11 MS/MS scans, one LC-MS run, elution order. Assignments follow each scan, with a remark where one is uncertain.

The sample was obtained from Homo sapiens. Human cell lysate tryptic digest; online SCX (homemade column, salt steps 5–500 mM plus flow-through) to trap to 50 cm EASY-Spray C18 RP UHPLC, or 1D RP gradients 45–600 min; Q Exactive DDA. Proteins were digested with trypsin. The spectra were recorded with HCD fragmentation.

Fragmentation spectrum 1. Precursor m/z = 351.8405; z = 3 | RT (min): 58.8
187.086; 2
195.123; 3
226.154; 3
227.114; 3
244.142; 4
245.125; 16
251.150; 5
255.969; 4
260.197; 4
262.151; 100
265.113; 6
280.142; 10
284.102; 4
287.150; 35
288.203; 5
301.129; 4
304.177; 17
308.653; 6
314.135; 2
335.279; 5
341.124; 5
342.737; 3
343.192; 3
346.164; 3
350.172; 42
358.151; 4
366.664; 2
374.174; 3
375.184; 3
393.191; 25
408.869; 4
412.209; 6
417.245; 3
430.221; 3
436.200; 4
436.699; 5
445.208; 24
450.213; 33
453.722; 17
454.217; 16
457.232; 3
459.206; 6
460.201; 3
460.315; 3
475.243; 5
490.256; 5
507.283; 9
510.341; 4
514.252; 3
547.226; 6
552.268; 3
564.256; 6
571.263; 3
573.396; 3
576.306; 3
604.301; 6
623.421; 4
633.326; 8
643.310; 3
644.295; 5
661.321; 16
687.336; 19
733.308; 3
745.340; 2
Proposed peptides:
1. FRWNGMSR (confidence 0.99)
Calculated monoisotopic mass: 1052.4974 Da; Bonds covered: 6 of 7; Organism: Homo sapiens
Peak assignments:
mz,ion
244.142,y2-H2O
245.125,y2-NH3
262.151,y2
287.150,b2-NH3
301.129,internal WN
304.177,b2
346.164,precursor-NH3^3+
358.151,internal WNG
366.664,y6-H2O^2+
375.184,y3-H2O
393.191,y3
445.208,y7-NH3^2+
450.213,y4
453.722,y7^2+
457.232,internal RWN
490.256,b3
514.252,internal RWNG
547.226,y5-NH3
564.256,y5
576.306,a4
604.301,b4
633.326,a5
643.310,b5-H2O
644.295,b5-NH3
661.321,b5
733.308,y6-NH3

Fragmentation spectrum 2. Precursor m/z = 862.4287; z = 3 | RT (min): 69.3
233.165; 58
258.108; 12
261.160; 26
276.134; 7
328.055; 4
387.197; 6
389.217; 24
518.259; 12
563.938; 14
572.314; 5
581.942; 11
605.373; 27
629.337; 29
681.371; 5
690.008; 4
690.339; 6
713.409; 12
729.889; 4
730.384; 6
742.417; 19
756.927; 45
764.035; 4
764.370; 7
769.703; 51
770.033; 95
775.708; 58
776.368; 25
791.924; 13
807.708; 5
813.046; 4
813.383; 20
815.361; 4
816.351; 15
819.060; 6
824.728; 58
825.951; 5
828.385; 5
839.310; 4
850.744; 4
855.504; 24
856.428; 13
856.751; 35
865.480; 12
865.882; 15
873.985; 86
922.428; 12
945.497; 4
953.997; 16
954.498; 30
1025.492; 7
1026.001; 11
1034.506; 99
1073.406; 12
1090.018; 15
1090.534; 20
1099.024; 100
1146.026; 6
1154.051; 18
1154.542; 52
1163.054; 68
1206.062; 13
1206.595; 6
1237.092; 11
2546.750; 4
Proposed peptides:
1. LFQ(deam)EC(cam)C(cam)PHSTDRVVLIGGKPDR (confidence 0.99)
Calculated monoisotopic mass: 2584.2526 Da; Bonds covered: 14 of 21; Organism: Homo sapiens
Peak assignments:
mz,ion
233.165,a2
261.160,b2
387.197,y3
572.314,y5
605.373,y11^2+
629.337,y6
713.409,y13^2+
742.417,y7
756.927,y14^2+
775.708,y20^3+
816.351,b13^2+
824.728,y21^3+
839.310,b6
855.504,y8
856.428,precursor-H2O^3+
856.751,precursor-NH3^3+
865.480,y16-NH3^2+
865.882,b14^2+
873.985,y16^2+
922.428,b15^2+
945.497,y17-NH3^2+
953.997,y17^2+
954.498,y17^2+ isotope
1025.492,y18-NH3^2+
1026.001,y18-NH3^2+ isotope
1073.406,b8
1090.018,y19-NH3^2+
1154.051,y20-H2O^2+
1154.542,y20-NH3^2+
1163.054,y20^2+
1206.062,b21^2+

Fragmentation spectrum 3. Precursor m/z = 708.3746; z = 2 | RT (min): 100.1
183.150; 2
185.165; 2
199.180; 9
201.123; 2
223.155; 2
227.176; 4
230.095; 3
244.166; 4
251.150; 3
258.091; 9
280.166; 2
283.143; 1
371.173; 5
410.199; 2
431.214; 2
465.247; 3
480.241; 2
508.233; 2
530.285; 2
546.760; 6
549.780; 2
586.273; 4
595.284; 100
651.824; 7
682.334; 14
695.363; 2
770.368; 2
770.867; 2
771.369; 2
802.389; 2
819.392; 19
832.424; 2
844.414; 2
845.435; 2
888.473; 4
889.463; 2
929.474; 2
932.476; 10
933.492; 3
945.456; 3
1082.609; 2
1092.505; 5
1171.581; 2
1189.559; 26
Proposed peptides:
1. LLPC(cam)LHSFC(cam)LR (confidence 0.99)
Calculated monoisotopic mass: 1414.7213 Da; Bonds covered: 6 of 10; Organism: Homo sapiens
Peak assignments:
mz,ion
199.180,a2
223.155,internal LH-CO
227.176,b2
230.095,internal PC(cam)-CO
251.150,internal LH
258.091,internal PC(cam)
371.173,internal LPC(cam)
410.199,y6^2+
508.233,internal PC(cam)LH
546.760,y8^2+
586.273,y9-H2O^2+
595.284,y9^2+
651.824,y10^2+
682.334,y5
819.392,y6
932.476,y7
1092.505,y8
1189.559,y9

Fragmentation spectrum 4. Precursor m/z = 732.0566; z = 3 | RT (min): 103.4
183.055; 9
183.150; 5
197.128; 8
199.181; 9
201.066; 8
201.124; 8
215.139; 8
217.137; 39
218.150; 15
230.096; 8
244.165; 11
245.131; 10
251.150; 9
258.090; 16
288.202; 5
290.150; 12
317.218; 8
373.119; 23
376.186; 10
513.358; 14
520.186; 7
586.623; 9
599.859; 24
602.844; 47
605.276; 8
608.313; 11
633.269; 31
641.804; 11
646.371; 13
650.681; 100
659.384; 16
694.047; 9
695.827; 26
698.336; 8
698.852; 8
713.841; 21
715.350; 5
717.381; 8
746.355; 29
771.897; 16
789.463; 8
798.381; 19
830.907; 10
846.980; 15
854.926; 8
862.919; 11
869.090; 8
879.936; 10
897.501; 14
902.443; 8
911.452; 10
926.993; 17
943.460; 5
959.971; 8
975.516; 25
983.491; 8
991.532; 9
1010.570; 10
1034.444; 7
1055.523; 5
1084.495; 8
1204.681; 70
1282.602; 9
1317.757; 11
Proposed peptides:
1. MIPC(cam)DFLIPVQTQ(deam)HPIRK (confidence 0.75)
2. MIPC(cam)DFLIPVQ(deam)TQHPIRK (confidence 0.15)
The doubt is over which residue is modified.
Organism: Homo sapiens
Peak assignments under the best match:
mz,ion
217.137,a2
245.131,b2
373.119,internal PC(cam)D
376.186,internal DFL
513.358,y4
520.186,internal PC(cam)DF
602.844,y10^2+
633.269,internal PC(cam)DFL
650.681,y16^3+
659.384,y11^2+
746.355,internal PC(cam)DFLI
789.463,y13^2+
846.980,y14^2+
926.993,y15^2+
975.516,y16^2+
991.532,y8-NH3
1204.681,y10
1317.757,y11

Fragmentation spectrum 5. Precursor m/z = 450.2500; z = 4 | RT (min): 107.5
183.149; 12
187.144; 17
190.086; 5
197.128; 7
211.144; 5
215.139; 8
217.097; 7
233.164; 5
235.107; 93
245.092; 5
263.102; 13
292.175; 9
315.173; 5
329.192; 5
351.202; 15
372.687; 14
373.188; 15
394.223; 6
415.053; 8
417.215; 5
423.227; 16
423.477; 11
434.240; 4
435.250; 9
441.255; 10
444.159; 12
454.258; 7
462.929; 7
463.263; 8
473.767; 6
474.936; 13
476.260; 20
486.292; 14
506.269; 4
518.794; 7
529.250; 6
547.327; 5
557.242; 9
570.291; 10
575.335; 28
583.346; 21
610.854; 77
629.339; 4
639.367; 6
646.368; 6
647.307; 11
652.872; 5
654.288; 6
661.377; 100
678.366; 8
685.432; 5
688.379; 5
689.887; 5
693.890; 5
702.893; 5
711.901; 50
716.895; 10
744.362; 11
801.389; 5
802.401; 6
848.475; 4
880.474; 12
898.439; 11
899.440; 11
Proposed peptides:
1. N(deam)FLTTAIRPHGIFGPR (confidence 0.99)
Calculated monoisotopic mass: 1796.9686 Da; Bonds covered: 10 of 15; Organism: Homo sapiens
Peak assignments:
mz,ion
187.144,internal LT-CO
197.128,internal LT-H2O
215.139,internal LT
235.107,a2
245.092,b2-H2O
263.102,b2
315.173,y6-NH3^2+
329.192,y3
441.255,y12^3+
474.936,y13^3+
476.260,y4
518.794,y9^2+
575.335,y10^2+
610.854,y11^2+
629.339,y6-NH3
646.368,y6
661.377,y12^2+
702.893,y13-H2O^2+
711.901,y13^2+
880.474,y8

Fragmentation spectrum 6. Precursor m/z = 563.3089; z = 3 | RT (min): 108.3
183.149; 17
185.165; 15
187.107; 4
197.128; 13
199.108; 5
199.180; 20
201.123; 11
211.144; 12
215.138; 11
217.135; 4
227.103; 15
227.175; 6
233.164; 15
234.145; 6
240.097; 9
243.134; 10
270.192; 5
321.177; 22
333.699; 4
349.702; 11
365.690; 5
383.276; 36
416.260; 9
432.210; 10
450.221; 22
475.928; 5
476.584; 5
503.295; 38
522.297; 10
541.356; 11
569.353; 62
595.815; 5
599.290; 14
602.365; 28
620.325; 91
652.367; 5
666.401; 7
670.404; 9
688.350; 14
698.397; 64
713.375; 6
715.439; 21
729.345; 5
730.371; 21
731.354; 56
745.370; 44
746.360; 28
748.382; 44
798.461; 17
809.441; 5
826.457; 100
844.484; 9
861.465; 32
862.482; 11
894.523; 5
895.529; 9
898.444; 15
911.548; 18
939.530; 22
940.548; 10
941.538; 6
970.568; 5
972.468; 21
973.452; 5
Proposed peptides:
1. RLLWEQLQGLESSK picked at isotope +1 (confidence 0.90)
Calculated monoisotopic mass: 1685.9101 Da; Bonds covered: 10 of 13; Organism: Homo sapiens
Peak assignments:
mz,ion
199.180,internal LL-CO
215.138,internal LE-CO
227.175,internal LL
234.145,y2
243.134,internal LE
270.192,b2
321.177,y3
349.702,b5^2+
365.690,y7-H2O^2+
383.276,b3
432.210,y4-H2O
450.221,y4
541.356,a4
569.353,b4
620.325,y6
670.404,a5
698.397,b5
730.371,y7-H2O
731.354,y7-NH3
748.382,y7
798.461,a6
826.457,b6
861.465,y8
911.548,a7
939.530,b7

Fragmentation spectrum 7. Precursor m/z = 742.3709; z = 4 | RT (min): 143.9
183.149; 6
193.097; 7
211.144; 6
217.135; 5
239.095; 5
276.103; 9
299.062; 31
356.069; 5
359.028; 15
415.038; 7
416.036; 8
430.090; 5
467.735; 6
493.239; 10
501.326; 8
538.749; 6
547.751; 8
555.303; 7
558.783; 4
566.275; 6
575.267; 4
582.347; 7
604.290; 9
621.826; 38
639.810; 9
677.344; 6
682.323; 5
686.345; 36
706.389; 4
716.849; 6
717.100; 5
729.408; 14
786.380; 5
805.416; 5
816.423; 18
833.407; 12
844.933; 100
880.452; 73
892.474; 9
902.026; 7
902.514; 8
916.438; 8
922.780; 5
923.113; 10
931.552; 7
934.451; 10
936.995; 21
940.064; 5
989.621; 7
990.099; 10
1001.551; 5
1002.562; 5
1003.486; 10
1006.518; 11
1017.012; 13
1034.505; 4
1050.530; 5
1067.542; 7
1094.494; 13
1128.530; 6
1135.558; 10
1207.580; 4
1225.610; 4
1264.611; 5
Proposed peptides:
1. RFPPGMFTC(cam)LAGFIEPGETIEDAVRR (confidence 0.90)
Calculated monoisotopic mass: 2965.4579 Da; Bonds covered: 10 of 25; Organism: Homo sapiens
Peak assignments:
mz,ion
467.735,b8^2+
501.326,y4
538.749,b9-H2O^2+
547.751,b9^2+
555.303,b5
604.290,b10^2+
621.826,y11^2+
639.810,b11^2+
677.344,y12-H2O^2+
686.345,b6
805.416,a7
816.423,y14^2+
833.407,b7
844.933,y15^2+
880.452,y16^2+
916.438,b8-H2O
934.451,b8
936.995,y17^2+
1017.012,y18^2+
1067.542,y19^2+
1094.494,b9
1207.580,b10
1225.610,y11-NH3

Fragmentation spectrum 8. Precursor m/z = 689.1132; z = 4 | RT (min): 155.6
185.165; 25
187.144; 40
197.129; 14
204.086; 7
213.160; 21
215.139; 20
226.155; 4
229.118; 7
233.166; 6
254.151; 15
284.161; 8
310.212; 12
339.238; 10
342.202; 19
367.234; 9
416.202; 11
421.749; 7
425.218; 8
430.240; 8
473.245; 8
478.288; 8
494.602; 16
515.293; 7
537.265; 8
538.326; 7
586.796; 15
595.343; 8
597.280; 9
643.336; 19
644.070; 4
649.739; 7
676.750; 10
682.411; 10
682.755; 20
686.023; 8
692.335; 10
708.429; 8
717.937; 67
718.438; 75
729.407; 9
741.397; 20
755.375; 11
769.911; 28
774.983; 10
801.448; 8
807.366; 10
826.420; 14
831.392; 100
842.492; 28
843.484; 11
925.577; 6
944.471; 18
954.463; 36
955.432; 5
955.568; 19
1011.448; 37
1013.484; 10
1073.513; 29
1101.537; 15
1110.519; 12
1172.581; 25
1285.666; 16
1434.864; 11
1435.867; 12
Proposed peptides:
1. LVEMGPAGAQFLGPVIVEIPHFGSMR picked at isotope +1 (confidence 0.80)
2. LVEMGPAGAQ(deam)FLGPVIVEIPHFGSMR (confidence 0.10)
Deamidation and a 13C precursor both add about 1 Da.
Organism: Homo sapiens
Peak assignments under the best match:
mz,ion
185.165,a2
197.129,internal PV
213.160,b2
229.118,internal VE
254.151,internal GPV
310.212,internal PVI
342.202,b3
367.234,internal LGPV
416.202,y7^2+
473.245,b4
494.602,y13^3+
537.265,y9^2+
538.326,internal PVIVE
586.796,y10^2+
597.280,y5
643.336,y11^2+
741.397,y13^2+
755.375,b8
769.911,y14^2+
826.420,b9
831.392,y7
944.471,y8
954.463,b10
1073.513,y9
1101.537,b11
1172.581,y10
1285.666,y11

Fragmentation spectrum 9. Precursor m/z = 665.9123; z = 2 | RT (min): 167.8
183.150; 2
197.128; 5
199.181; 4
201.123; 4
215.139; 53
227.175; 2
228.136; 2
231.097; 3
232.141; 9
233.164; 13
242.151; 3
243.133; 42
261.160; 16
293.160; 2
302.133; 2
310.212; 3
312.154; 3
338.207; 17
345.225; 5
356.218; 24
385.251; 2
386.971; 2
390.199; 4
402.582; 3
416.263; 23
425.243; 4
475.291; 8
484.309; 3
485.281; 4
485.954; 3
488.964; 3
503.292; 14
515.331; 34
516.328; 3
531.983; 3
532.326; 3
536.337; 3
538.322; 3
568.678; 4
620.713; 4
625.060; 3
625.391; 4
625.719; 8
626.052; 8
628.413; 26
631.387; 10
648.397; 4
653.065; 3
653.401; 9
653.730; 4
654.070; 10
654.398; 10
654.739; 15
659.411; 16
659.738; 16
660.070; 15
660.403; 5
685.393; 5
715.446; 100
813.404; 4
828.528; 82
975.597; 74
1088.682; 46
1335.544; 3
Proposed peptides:
1. EILFLSLVALGR (confidence 0.99)
Calculated monoisotopic mass: 1329.8020 Da; Bonds covered: 9 of 11; Organism: Homo sapiens
Peak assignments:
mz,ion
199.181,internal IL-CO
201.123,internal LS
215.139,a2
227.175,internal IL
232.141,y2
233.164,internal LF-CO
242.151,internal ALG
243.133,b2
261.160,internal LF
338.207,b3-H2O
345.225,y3
356.218,b3
416.263,y4
475.291,a4
485.281,b4-H2O
503.292,b4
515.331,y5
536.337,y10-NH3^2+
628.413,y6
685.393,b6-H2O
715.446,y7
828.528,y8
975.597,y9
1088.682,y10

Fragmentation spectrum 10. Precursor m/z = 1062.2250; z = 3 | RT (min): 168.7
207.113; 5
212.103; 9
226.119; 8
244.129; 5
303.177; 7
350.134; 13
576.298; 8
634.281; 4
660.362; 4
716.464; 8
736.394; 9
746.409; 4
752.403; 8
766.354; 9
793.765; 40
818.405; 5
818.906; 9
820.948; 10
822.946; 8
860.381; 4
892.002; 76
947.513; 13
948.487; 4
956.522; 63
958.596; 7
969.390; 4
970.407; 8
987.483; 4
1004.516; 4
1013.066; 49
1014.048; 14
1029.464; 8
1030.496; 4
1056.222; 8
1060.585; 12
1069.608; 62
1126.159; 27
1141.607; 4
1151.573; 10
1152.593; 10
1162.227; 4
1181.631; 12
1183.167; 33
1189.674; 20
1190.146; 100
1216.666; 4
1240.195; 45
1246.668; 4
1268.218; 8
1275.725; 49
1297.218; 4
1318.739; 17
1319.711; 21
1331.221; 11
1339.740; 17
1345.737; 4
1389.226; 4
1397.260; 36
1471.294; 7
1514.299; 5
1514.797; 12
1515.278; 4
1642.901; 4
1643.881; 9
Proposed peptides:
1. GVSFDQANNLLIEPARIEEEELTLTILR picked at isotope +1 (confidence 0.90)
Calculated monoisotopic mass: 3182.6823 Da; Bonds covered: 16 of 27; Organism: Homo sapiens
Peak assignments:
mz,ion
226.119,b3-H2O
244.129,b3
350.134,internal SFD
634.281,b6
716.464,y6
892.002,y15^2+
947.513,y16-H2O^2+
956.522,y16^2+
958.596,y8
1013.066,y17^2+
1029.464,b10-NH3
1056.222,precursor-NH3^3+
1060.585,y18-H2O^2+
1069.608,y18^2+
1126.159,y19^2+
1183.167,y20^2+
1216.666,y10
1240.195,y21^2+
1275.725,y22^2+
1331.221,y23-NH3^2+
1339.740,y23^2+
1345.737,y11
1397.260,y24^2+
1514.299,y26^2+
1514.797,y26^2+ isotope

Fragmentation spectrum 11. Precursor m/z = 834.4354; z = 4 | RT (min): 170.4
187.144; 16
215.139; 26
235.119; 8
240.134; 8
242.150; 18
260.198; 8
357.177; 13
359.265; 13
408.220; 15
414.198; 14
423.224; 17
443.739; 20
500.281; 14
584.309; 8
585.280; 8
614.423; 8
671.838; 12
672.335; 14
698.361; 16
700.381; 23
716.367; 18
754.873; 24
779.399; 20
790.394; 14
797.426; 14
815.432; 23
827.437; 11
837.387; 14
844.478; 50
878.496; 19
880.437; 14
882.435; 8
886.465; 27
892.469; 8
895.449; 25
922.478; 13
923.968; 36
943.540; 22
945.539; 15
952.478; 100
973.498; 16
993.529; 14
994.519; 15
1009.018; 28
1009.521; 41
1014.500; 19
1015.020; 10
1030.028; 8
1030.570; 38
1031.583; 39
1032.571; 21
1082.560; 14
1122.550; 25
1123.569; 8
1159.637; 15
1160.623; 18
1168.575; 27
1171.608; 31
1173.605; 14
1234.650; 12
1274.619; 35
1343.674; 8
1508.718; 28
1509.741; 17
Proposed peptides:
1. M(ox)TGTPVLVALGDFLGGPLAPHPYQGEPPSMLR (confidence 0.90)
Calculated monoisotopic mass: 3333.6890 Da; Bonds covered: 14 of 31; Organism: Homo sapiens
Peak assignments:
mz,ion
235.119,internal PH
242.150,internal ALG
357.177,internal TGTP
585.280,b6-H2O
698.361,b7-H2O
700.381,y6
716.367,b7
754.873,y13^2+
779.399,y22^3+
790.394,y14^2+
797.426,b8-H2O
815.432,b8
886.465,b9
895.449,y16^2+
923.968,y17^2+
952.478,y18^2+
1009.018,y19^2+
1009.521,y19^2+ isotope
1014.500,y9
1082.560,y20^2+
1168.575,y22^2+
1171.608,b12
1274.619,y11
1508.718,y13